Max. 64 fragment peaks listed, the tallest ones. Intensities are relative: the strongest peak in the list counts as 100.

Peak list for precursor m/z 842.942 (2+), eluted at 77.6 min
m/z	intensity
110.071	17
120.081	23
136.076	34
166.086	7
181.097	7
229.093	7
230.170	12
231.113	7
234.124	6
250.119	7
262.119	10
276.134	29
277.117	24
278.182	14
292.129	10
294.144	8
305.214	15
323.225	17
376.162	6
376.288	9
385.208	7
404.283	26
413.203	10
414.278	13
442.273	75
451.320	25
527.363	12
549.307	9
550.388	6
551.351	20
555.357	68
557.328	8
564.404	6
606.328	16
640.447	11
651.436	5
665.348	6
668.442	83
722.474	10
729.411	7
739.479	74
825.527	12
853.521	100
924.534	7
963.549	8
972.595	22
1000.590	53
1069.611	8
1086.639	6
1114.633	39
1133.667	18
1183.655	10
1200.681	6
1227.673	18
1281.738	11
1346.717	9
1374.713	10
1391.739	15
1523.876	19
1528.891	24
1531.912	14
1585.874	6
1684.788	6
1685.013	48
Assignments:
* 166.086 = y1
* 294.144 = y2
* 442.273 = b1
* 555.357 = b2
* 668.442 = b3
* 739.479 = b4
* 853.521 = b5
* 1000.590 = b6
* 1114.633 = b7
* 1391.739 = b9
* 276.134 = y2-H2O
* 277.117 = y2-NH3
* 549.307 = b7-NH3^2+
* 606.328 = b8-NH3^2+
* 1374.713 = b9-NH3
* 414.278 = a1
* 527.363 = a2
* 640.447 = a3
* 825.527 = a5
* 972.595 = a6
* 1086.639 = a7
* 229.093 = internal-NN
* 234.124 = internal-NF-CO
* 262.119 = internal-NF
* 292.129 = internal-YQ
* 376.162 = internal-NFN
* 110.071 = Imm-H
* 120.081 = Imm-F
* 136.076 = Imm-Y
* 305.214 = whole tag
Interpretation: [TMTpro]-HILANFNNYQF - high, 99%
PTMs: a TMTpro tag on the N-terminus
Intensity explained: 66%
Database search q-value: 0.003
Neutral mass: 1683.869 Da
Cleavage: one end was not made by the enzyme
Stretches of unproven order: N8-Y9

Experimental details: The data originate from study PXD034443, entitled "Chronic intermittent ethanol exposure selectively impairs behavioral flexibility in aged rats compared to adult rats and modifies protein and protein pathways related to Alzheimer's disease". The sample analysed here came from Rattus norvegicus. Sample details: material: hippocampus; time: young adult (8 weeks old at start); tmt mix: ethanol gavage and water gavage rats; fraction: 14. enzyme=trypsin. Which instrument? Q Exactive HF.